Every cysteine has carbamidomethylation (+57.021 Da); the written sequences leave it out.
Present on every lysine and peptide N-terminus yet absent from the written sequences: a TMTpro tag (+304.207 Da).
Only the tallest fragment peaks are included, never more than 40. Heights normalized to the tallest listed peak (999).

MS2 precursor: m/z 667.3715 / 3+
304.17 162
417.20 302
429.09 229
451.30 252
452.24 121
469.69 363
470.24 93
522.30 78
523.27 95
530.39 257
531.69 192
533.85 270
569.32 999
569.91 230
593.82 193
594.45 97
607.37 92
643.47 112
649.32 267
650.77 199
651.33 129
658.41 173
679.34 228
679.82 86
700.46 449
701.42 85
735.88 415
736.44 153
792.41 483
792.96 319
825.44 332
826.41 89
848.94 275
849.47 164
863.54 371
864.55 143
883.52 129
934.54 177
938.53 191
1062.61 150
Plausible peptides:
1. LDEYIQAYGLLLER - 0.99
Mods: only the fixed ones | Elemental formula: C86[13C]7H147N19[15N]2O27 | Precursor error: -1.2 ppm | Backbone bonds with an ion: 9 of 13 | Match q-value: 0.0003 | From protein: AAA+ ATPase domain-containing protein (KY5_5107c, A0A291QFB1) | Location: 1054-1067 | Residues the ladder does not order: L1-Y4, E13-R14
Ions assigned:
304.17 162 y2
417.20 302 y3
429.09 229 none
451.30 252 none
452.24 121 none
469.69 363 none
470.24 93 none
522.30 78 none
523.27 95 none
530.39 257 y4
531.69 192 y9++
533.85 270 none
569.32 999 b7++
569.91 230 none
593.82 193 none
594.45 97 none
607.37 92 none
643.47 112 y5
649.32 267 none
650.77 199 b8++
651.33 129 none
658.41 173 none
679.34 228 b9++
679.82 86 none
700.46 449 y6
701.42 85 y6 13C
735.88 415 b10++
736.44 153 none
792.41 483 b11++ or y13++
792.96 319 none
825.44 332 b4
826.41 89 b4 13C
848.94 275 b12++
849.47 164 none
863.54 371 y7
864.55 143 y7 13C
883.52 129 none
934.54 177 y8
938.53 191 b5
1062.61 150 y9

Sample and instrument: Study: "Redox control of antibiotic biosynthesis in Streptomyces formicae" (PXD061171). This sample is of Streptomyces formicae origin. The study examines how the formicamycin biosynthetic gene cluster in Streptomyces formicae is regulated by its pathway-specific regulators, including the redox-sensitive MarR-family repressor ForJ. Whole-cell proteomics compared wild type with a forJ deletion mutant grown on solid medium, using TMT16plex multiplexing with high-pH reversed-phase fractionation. Sample conditions: material: whole-cell biomass; medium: SFM agar; time: 5 days growth. Proteolysis was carried out with trypsin. Spectra from Orbitrap Eclipse, fragmentation method CID. Fragment tolerance: 0.5 m/z.